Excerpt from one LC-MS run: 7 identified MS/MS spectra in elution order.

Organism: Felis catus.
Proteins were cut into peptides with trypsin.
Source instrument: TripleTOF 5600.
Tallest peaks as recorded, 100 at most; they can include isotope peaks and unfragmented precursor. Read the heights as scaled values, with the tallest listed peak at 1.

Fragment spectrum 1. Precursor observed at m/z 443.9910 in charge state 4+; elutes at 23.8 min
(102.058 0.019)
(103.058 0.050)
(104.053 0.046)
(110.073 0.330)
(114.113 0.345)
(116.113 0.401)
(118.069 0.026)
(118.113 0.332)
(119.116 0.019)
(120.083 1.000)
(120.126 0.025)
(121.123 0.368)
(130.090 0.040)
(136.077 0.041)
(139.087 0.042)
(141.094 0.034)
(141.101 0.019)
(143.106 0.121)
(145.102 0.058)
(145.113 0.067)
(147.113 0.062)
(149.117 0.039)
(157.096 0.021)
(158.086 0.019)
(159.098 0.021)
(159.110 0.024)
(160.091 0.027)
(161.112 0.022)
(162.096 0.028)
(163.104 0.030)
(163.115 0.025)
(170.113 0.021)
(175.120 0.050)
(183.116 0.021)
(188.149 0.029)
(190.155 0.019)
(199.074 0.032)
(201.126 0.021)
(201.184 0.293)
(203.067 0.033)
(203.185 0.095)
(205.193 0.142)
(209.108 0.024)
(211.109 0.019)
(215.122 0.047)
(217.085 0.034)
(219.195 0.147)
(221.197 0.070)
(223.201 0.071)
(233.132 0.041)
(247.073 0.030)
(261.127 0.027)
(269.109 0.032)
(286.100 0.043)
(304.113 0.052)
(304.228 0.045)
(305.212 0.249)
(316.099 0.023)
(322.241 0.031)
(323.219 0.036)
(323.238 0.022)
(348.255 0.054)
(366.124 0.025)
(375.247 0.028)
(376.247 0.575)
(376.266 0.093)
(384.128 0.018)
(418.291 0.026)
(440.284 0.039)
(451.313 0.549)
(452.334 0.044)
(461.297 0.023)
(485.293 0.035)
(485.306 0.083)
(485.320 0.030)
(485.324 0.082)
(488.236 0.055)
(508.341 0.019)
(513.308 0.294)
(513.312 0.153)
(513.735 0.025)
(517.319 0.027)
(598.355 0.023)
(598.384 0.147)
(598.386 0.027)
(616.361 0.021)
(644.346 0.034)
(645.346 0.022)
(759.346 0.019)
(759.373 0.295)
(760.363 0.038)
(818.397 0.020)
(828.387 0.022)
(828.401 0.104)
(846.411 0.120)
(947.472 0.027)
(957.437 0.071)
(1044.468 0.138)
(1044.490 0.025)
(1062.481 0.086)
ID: (+304.21)-AHMDSESLFK(+304.21)
Confidence: 99%
Could also be: nothing close
Calculated monoisotopic mass: 1771.9388 Da
Explained intensity: 48%
Precursor neutral mass: 1771.935 Da
Residues the ladder does not order: none
Annotation: 104.053 Imm-M | 110.073 Imm-H | 114.113 reporter ion | 116.113 reporter ion | 118.113 reporter ion | 119.116 reporter ion | 203.067 int(DS) | 247.073 int(MD) | 304.113 int(SES) | 305.212 cleaved tag | 348.255 a1+ | 376.247 b1+ | 451.313 y1+ | 485.320 a2+ | 488.236 b6++ | 513.308 b2+ | 598.386 y2+ | 616.361 a3+ | 644.346 b3+ | 645.346 b3+ isotope | 759.373 b4+ | 828.401 b5-H2O+ | 846.411 b5+ | 957.437 b6-H2O+ | 1044.468 b7-H2O+ | 1062.481 b7+

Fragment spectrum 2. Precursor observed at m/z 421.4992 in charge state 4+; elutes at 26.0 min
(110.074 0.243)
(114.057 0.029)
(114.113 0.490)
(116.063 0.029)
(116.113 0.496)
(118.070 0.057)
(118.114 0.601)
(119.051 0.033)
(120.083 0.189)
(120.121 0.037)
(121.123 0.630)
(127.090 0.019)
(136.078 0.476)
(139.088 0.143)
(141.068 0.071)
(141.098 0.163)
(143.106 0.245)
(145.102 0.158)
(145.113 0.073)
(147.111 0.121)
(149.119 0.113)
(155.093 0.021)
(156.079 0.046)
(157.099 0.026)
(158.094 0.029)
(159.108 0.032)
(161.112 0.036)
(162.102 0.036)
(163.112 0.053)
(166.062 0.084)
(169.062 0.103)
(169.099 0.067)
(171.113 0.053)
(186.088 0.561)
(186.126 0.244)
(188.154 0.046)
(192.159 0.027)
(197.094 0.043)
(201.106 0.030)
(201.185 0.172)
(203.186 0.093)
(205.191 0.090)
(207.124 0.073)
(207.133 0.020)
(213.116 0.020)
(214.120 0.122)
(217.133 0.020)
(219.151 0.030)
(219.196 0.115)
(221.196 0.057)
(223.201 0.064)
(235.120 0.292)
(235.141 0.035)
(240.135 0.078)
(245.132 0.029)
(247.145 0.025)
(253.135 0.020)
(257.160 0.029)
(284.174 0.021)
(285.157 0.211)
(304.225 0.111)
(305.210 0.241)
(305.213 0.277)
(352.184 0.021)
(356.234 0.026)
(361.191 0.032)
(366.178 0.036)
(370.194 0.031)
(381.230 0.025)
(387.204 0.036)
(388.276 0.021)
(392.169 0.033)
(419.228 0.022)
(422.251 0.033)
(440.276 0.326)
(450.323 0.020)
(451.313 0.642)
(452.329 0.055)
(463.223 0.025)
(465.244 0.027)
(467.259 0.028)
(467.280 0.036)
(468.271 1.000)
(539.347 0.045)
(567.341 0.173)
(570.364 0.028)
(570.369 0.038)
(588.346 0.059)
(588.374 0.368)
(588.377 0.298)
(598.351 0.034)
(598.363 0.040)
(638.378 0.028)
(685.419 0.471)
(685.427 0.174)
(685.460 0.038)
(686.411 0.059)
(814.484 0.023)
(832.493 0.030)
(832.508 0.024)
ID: (+304.21)-YVANVFPHK(+304.21)
Confidence: 99%
Could also be: nothing close
Calculated monoisotopic mass: 1681.9765 Da
Explained intensity: 38%
Precursor neutral mass: 1681.968 Da
Residues the ladder does not order: N4-V5
Annotation: 114.113 reporter ion | 116.113 reporter ion | 118.114 reporter ion | 120.121 reporter ion | 285.157 int(VAN) | 305.210 cleaved tag | 440.276 a1+ | 451.313 y1+ | 468.271 b1+ | 539.347 a2+ | 567.341 b2+ | 570.364 y2-H2O+ | 588.377 y2+ | 638.378 b3+ | 685.427 y3+ | 814.484 y4-H2O+ | 832.493 y4+

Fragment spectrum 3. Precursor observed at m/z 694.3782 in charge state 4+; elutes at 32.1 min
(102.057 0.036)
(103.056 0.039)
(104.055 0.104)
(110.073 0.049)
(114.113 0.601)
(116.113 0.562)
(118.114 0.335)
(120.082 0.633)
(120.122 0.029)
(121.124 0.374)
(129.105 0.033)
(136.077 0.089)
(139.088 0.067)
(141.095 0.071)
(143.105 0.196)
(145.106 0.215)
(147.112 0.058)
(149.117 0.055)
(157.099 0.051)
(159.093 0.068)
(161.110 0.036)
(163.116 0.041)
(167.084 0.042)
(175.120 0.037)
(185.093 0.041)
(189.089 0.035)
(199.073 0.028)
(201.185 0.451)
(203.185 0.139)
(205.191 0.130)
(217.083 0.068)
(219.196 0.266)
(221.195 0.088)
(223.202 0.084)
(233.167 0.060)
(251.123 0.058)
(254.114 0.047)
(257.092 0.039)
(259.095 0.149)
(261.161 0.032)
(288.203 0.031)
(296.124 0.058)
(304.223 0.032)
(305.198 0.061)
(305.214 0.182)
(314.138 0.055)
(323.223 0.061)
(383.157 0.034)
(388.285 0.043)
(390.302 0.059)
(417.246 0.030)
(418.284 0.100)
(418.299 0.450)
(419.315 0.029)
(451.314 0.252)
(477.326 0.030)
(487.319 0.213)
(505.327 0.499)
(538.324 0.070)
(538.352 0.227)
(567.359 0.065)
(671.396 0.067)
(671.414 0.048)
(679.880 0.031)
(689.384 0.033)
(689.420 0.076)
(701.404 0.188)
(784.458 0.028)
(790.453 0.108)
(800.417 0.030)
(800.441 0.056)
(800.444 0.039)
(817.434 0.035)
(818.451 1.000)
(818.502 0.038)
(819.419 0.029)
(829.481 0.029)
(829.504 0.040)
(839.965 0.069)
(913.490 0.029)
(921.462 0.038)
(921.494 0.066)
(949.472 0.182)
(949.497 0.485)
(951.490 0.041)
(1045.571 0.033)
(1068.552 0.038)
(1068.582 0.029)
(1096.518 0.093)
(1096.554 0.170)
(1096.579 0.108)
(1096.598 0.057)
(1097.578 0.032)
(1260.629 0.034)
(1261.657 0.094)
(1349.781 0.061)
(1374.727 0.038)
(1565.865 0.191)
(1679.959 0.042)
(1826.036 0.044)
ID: (+304.21)-ISPSEMFLSETDK(+304.21)YSK(+304.21)
Confidence: 99%
Could also be: nothing close
Calculated monoisotopic mass: 2773.4976 Da
Explained intensity: 53%
Precursor neutral mass: 2773.484 Da
Residues the ladder does not order: P3-S4, S9-E10, T11-D12
Annotation: 104.055 Imm-M | 114.113 reporter ion | 116.113 reporter ion | 118.114 reporter ion | 120.122 reporter ion | 136.077 Imm-Y | 157.099 int(SP-CO) | 185.093 int(SP) | 199.073 int(SE-H2O) | 217.083 int(SE) | 261.161 y2-NH3++ | 305.214 cleaved tag | 390.302 a1+ | 418.299 b1+ | 451.314 y1+ | 477.326 a2+ | 487.319 b2-H2O+ | 505.327 b2+ | 538.352 y2+ | 567.359 y4++ | 671.396 b4-H2O+ | 689.420 b4+ | 701.404 y3+ | 800.444 b5-H2O+ | 818.451 b5+ | 839.965 y9++ | 949.497 b6+ | 1096.554 b7+ | 1349.781 y6+ | 1565.865 y8+ | 1826.036 y10+

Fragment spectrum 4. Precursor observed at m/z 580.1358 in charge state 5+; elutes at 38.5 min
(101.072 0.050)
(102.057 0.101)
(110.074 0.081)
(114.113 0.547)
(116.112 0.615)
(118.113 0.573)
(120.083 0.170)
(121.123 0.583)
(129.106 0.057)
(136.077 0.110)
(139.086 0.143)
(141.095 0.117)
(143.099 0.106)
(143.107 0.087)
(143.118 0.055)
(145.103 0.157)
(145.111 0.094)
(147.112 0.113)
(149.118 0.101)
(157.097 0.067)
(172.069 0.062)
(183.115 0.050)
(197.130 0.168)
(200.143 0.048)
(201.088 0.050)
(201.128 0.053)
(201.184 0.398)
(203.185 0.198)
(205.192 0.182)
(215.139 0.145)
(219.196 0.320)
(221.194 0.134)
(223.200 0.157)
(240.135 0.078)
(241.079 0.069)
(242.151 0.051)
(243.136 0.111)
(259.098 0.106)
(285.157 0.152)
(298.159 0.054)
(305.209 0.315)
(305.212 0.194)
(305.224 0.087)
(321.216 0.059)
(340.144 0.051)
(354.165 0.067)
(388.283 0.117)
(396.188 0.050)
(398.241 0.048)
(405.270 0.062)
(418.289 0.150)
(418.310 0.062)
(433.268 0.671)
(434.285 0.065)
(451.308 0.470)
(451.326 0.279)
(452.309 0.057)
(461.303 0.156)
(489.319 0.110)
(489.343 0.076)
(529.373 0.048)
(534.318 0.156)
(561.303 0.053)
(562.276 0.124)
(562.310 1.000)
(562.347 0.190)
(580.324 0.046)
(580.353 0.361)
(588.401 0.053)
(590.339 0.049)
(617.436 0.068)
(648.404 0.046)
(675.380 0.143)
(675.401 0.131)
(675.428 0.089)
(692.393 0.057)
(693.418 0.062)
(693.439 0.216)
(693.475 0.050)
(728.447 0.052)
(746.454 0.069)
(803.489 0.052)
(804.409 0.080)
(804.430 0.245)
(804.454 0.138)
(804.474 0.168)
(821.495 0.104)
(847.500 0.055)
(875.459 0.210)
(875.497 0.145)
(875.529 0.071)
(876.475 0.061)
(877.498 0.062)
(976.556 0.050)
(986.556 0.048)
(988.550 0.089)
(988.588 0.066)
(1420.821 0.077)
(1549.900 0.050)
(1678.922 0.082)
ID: (+304.21)-QEIEALK(+304.21)EEIGNIQLEK(+304.21)
Confidence: 99%
Could also be: nothing close
Calculated monoisotopic mass: 2895.6685 Da
Explained intensity: 41%
Precursor neutral mass: 2895.643 Da
Residues the ladder does not order: K7-E8, I10-I13, L15-E16
Annotation: 114.113 reporter ion | 116.112 reporter ion | 118.113 reporter ion | 305.209 cleaved tag | 405.270 a1+ | 433.268 b1+ | 434.285 y1-NH3+ | 451.326 y1+ | 534.318 a2+ | 562.310 b2+ | 562.347 y2-H2O+ | 675.401 b3+ | 675.428 y3-H2O+ | 693.439 y3+ | 803.489 y4-H2O+ | 804.430 b4+ | 804.474 y4-NH3+ | 821.495 y4+ | 875.459 b5+ | 988.550 b6+ | 1549.900 b8+ | 1678.922 b9+

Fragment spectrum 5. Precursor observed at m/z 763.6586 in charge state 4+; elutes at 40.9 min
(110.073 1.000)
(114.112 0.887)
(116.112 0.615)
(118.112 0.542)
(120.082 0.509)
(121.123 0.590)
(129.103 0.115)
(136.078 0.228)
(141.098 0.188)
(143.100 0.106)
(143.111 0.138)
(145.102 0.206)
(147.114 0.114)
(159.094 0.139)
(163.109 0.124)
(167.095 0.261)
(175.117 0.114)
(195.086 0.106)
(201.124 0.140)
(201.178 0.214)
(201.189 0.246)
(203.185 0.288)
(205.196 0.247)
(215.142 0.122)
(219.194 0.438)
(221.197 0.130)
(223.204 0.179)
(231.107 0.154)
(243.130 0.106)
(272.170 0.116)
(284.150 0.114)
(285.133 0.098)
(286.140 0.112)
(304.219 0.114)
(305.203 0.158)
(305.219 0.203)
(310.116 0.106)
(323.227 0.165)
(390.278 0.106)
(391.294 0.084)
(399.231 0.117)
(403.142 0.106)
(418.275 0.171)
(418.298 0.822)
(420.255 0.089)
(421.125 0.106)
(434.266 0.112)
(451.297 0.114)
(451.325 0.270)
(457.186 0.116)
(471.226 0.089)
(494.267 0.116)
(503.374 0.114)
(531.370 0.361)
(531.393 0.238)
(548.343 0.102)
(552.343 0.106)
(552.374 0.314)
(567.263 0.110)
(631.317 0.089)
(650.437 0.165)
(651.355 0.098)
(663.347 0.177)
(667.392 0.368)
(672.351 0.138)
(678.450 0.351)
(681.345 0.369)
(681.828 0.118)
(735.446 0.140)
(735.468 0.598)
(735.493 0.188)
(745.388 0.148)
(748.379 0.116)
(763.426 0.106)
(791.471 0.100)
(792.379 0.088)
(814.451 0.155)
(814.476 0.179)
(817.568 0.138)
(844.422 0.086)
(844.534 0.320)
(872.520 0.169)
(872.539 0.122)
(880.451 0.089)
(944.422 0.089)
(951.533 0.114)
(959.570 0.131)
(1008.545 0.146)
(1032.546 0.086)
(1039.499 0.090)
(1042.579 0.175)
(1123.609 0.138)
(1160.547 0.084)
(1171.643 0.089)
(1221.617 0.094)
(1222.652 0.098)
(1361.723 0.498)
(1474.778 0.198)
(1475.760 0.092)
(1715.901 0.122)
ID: (+304.21)-LLFGHSTEGDILELVDGHFDTK(+304.21)
Confidence: 99%
Could also be: nothing close
Calculated monoisotopic mass: 3050.6174 Da
Explained intensity: 45%
Precursor neutral mass: 3050.605 Da
Residues the ladder does not order: T7-D10, L12-L14, V15-D16
Annotation: 110.073 Imm-H | 114.112 reporter ion | 116.112 reporter ion | 118.112 reporter ion | 286.140 int(GDI) | 310.116 int(DGH) | 418.298 b1+ | 451.325 y1+ | 457.186 int(DGHF) | 531.370 b2+ | 552.374 y2+ | 667.392 y3+ | 672.351 b10-H2O++ | 678.450 b3+ | 681.345 b10++ | 735.468 b4+ | 814.451 y4+ | 844.534 a5+ | 872.539 b5+ | 951.533 y5+ | 959.570 b6+ | 1008.545 y6+ | 1042.579 b7-H2O+ | 1171.643 b8-H2O+ | 1222.652 y8+ | 1361.723 b10+ | 1474.778 b11+

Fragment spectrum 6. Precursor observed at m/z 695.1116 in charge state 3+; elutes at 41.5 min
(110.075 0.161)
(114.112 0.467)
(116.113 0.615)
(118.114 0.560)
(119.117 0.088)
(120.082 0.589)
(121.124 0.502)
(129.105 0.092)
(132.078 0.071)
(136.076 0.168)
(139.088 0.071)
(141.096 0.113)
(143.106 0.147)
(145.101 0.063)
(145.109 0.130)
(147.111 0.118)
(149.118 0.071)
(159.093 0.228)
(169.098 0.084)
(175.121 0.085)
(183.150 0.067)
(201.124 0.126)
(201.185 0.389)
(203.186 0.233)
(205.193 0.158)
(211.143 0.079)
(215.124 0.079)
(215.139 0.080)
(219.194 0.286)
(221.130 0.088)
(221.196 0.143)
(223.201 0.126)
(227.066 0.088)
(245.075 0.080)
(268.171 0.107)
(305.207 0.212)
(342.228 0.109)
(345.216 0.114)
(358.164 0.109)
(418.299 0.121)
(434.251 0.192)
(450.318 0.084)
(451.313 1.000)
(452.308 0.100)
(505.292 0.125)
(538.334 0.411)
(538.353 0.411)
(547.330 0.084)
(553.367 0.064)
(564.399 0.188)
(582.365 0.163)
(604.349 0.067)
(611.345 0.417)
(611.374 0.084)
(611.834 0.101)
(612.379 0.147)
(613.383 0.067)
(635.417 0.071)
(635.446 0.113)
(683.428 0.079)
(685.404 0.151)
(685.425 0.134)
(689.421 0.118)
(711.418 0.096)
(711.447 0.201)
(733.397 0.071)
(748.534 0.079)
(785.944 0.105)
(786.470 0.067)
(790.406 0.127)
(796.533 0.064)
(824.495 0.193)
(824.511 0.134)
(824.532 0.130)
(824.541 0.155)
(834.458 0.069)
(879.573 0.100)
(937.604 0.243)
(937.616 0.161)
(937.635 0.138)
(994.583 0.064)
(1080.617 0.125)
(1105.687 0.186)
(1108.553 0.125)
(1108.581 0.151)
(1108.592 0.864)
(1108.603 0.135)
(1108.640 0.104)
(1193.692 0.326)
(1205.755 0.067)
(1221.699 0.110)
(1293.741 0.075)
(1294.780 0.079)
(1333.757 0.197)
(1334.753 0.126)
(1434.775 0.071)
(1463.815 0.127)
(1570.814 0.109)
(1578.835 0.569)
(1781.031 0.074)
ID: (+304.21)-HLGVILPAVMLALK(+304.21)
Confidence: 99%
Could also be: nothing close
Calculated monoisotopic mass: 2082.3212 Da
Explained intensity: 24%
Precursor neutral mass: 2082.313 Da
Residues the ladder does not order: H1-G3, P7-A8
Annotation: 114.112 reporter ion | 116.113 reporter ion | 118.114 reporter ion | 119.117 reporter ion | 451.313 y1+ | 553.367 b8++ | 564.399 y2+ | 612.379 b3+ | 613.383 b3+ isotope | 635.446 y3+ | 711.447 b4+ | 748.534 y4+ | 796.533 a5+ | 824.532 b5+ | 879.573 y5+ | 937.616 b6+ | 1105.687 b8+

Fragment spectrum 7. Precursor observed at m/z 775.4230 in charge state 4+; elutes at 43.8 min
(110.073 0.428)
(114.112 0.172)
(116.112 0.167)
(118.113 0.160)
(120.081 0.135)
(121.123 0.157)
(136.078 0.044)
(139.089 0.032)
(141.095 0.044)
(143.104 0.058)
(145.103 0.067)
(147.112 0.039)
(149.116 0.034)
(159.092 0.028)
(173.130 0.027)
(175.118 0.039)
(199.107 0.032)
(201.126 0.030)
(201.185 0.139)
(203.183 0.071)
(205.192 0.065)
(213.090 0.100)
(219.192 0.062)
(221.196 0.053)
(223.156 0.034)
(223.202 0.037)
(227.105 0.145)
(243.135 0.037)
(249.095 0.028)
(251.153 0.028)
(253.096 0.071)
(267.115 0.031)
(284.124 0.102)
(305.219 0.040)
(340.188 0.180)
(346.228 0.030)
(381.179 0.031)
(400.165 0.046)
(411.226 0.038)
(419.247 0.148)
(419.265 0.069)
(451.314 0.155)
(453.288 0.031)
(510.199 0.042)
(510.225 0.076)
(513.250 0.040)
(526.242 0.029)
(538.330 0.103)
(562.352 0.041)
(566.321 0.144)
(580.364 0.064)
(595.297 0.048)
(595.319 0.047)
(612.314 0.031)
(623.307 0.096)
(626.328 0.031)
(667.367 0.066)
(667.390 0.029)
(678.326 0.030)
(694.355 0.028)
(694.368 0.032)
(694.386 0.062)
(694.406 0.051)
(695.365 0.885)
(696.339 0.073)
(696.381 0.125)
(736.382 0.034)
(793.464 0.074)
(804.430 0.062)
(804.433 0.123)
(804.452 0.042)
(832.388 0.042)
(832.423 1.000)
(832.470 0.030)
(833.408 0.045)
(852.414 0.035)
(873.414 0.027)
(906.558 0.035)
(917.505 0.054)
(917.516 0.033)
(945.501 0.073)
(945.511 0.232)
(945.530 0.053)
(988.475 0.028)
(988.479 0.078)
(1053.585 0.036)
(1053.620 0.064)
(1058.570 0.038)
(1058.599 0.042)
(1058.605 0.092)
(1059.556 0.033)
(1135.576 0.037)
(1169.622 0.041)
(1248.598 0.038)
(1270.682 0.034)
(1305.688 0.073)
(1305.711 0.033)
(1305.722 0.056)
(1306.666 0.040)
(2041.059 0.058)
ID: (+304.21)-NFEHLIPDAPELIHDFLVNEK(+304.21)
Confidence: 99%
Could also be: nothing close
Calculated monoisotopic mass: 3097.6698 Da
Explained intensity: 57%
Precursor neutral mass: 3097.663 Da
Residues the ladder does not order: N1-F2, P7-D8, A9-I13, H14-D15
Annotation: 110.073 Imm-H | 114.112 reporter ion | 116.112 reporter ion | 118.113 reporter ion | 199.107 int(PE-CO) | 227.105 int(PE) | 243.135 int(EL) | 253.096 int(HD) | 284.124 int(PDA) | 340.188 int(PEL) | 381.179 int(PDAP) | 411.226 int(APEL) | 451.314 y1+ | 538.330 a2+ | 562.352 y2-H2O+ | 566.321 b2+ | 580.364 y2+ | 623.307 int(PDAPEL) | 667.367 a3+ | 694.406 y3+ | 695.365 b3+ | 793.464 y4+ | 804.430 a4+ | 832.423 b4+ | 906.558 y5+ | 917.516 a5+ | 945.511 b5+ | 1053.620 y6+ | 1058.599 b6+ | 1270.682 b8+ | 1305.711 y8+ | 2041.059 y15+